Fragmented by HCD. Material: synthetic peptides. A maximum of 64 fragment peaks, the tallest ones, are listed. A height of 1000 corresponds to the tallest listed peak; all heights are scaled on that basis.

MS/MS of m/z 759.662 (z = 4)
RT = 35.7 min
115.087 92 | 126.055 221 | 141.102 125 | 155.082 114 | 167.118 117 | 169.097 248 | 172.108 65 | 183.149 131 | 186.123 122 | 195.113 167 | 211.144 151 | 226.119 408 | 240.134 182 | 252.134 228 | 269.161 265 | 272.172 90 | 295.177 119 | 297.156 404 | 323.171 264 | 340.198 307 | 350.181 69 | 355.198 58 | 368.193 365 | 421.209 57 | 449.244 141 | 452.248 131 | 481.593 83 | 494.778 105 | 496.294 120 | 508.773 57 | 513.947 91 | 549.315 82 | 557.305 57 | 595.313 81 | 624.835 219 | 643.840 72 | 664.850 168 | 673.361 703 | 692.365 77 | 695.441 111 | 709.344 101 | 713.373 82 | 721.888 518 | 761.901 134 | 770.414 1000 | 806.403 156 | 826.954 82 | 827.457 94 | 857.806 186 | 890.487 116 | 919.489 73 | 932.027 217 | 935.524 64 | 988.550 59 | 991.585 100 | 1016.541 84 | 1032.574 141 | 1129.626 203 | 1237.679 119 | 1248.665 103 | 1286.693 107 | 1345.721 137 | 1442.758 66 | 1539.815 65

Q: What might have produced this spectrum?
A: AGPAAPPPEKEQPLLPPPPC(cam)PAQPLGRPR
Confidence: 98%

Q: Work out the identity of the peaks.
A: 141.10 internal PA-CO; 155.08 internal GP; 167.12 internal PP-CO; 169.10 internal PA; 183.15 internal PL-CO; 195.11 internal PP; 211.14 internal PL; 226.12 b3; 240.13 internal PAA; 269.16 a4; 272.17 y2; 297.16 b4; 340.20 a5; 350.18 b5-H2O; 355.20 internal PEK; 368.19 b5; 421.21 internal PPPE; 449.24 y12^3; 452.25 internal PPEK; 481.59 y13^3; 496.29 y9^2; 513.95 y14^3; 624.84 y11^2; 664.85 y12-NH3^2; 673.36 y12^2; 692.37 b14^2; 695.44 y6; 713.37 y13-NH3^2; 721.89 y13^2; 761.90 y14-NH3^2; 770.41 y14^2; 826.95 y15^2; 827.46 y15^2 isotope; 857.81 y23^3; 932.03 y17^2; 991.59 y9; 1237.68 y22^2; 1248.67 y11; 1345.72 y12; 1442.76 y13; 1539.82 y14

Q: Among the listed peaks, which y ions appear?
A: y2, y6, y9, y11, y12, y13, y14, y15, y17, y22 and y23.